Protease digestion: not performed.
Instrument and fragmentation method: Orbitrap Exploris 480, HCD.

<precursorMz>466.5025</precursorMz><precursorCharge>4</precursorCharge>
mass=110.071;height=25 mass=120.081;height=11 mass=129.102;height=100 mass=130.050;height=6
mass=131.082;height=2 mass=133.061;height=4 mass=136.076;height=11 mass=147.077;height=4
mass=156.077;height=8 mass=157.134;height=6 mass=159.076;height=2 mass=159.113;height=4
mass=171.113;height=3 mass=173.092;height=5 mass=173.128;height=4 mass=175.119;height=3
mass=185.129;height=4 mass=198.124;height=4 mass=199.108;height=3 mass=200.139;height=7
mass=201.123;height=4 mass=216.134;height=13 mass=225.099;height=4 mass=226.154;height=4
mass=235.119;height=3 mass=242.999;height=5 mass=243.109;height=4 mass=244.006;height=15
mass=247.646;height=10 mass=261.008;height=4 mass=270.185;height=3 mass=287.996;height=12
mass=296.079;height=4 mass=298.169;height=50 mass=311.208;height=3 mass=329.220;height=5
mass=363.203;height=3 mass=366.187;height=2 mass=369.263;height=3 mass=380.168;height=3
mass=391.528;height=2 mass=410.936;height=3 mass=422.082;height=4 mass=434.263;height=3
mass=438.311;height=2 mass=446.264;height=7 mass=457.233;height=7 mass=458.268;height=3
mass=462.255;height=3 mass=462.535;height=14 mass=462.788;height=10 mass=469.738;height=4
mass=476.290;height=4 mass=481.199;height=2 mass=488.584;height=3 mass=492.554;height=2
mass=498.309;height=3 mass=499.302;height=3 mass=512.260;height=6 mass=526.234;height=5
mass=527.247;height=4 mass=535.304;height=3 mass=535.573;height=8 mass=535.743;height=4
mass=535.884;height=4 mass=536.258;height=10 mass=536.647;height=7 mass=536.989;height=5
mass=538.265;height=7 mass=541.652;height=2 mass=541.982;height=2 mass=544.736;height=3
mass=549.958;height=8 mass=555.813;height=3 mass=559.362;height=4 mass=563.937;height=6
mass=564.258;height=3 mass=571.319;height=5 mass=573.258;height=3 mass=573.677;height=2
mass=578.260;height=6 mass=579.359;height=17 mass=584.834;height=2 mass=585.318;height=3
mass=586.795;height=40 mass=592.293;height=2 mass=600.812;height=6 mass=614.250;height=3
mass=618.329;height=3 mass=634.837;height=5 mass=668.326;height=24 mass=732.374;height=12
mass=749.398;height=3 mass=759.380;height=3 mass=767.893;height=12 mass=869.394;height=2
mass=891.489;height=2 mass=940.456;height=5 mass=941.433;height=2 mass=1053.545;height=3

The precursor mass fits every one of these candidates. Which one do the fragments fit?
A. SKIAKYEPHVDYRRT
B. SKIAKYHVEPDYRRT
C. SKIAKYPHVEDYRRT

Option: C; peptide: SKIAKYPHVEDYRRT. Matched b and y ions by option: 12 for A, 12 for B and 14 for C.

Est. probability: 99%
Ion assignments: 110.071 = immonium H, 136.076 = immonium Y, 198.124 = b2-H2O, 199.108 = b2-NH3, 216.134 = b2, 298.169 = y4++, 311.208 = b3-H2O, 329.220 = b3, 363.203 = AKY internal, 391.528 = y9+++, 469.738 = y7++, 476.290 = IAKY internal, 488.584 = y11+++, 512.260 = y12+++, 538.265 = y8++, 549.958 = y13+++, 578.260 = PHVED internal, 586.795 = y9++, 634.837 = b11++, 668.326 = y10++, 732.374 = y11++, 759.380 = y12-NH3++, 767.893 = y12++